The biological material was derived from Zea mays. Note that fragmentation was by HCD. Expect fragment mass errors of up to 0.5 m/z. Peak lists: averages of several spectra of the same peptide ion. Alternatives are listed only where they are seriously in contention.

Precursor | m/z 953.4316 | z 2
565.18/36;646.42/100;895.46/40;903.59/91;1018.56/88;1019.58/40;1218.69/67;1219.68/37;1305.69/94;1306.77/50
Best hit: DDGPSESAEDGTVVAEISK [good, 90%]
Elemental formula: C77H124N20O36; Explained intensity: 88%; Order not fixed by the main ion series: D1-E6, A8-E9, G11-V13, V14-K19
Identified fragments: 646.42 = y6, 903.59 = y9, 1018.56 = y10, 1218.69 = y12, 1305.69 = y13, 1019.58 = y10 iso1, 1219.68 = y12 iso1, 1306.77 = y13 iso1